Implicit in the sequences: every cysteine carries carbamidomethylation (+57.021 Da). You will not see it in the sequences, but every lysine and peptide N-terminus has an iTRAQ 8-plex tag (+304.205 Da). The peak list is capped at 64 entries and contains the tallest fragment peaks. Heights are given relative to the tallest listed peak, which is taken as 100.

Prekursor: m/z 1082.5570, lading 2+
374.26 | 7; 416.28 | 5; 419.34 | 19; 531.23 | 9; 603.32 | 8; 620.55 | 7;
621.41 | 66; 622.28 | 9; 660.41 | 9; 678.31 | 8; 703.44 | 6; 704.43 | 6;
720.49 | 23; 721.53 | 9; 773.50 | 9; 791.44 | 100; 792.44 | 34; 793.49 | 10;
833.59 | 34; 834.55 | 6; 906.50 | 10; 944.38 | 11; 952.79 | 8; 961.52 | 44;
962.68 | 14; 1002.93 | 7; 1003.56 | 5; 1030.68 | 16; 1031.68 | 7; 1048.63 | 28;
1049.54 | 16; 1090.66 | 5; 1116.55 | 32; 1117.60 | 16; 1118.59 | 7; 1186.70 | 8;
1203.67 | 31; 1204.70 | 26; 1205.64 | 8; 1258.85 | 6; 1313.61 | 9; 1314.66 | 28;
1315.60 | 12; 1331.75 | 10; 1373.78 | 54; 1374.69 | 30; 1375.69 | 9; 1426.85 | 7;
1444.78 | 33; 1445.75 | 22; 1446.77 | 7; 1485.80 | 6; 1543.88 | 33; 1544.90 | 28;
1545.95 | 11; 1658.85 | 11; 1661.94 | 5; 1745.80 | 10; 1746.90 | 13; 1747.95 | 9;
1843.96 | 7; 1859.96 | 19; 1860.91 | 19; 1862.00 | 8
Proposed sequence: NSDVLQSPLDSTARDEL
P(correct): 99%
Close rivals: nothing close
PTMs: only the fixed ones; Formula: C83[13C]7H150N25[15N]O35; Theoretical neutral mass: 2163.0962 Da; Bonds covered: 11 of 16; Observed mass: 2163.099 Da
Peak labels: y7 at 791.44, b3 at 621.41, b10 at 1373.78, b6 at 961.52, b5 at 833.59, y7+i at 792.44, y14 at 1543.88, y13 at 1444.78, y10 at 1116.55, y11 at 1203.67, b10+i at 1374.69, y12-NH3 at 1314.66, y14+i at 1544.90, b7 at 1048.63, y11+i at 1204.70, b4 at 720.49, y13+i at 1445.75, b1 at 419.34, b7-H2O at 1030.68, b7+i at 1049.54, y10+i at 1117.60, b6+i at 962.68, y16+i at 1746.90, y12-NH3+i at 1315.60, y15 at 1658.85, y16 at 1745.80, y8 at 906.50, y12 at 1331.75, b3+i at 622.28, y7-H2O at 773.50, y12-H2O at 1313.61, b4+i at 721.53, b15^2 at 952.79, y11-NH3 at 1186.70, y13-H2O at 1426.85, y6 at 704.43, b4-NH3 at 703.44, b5+i at 834.55, b9 at 1258.85

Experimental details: Origin (species): Rattus rattus. Sample details: material: INS-1E insulinoma cells; strain: INS-1E. Proteolysis: trypsin. Instrument: LTQ Orbitrap Velos; fragmentation: CID. Low-resolution MS/MS; allow 0.5 m/z on fragment masses.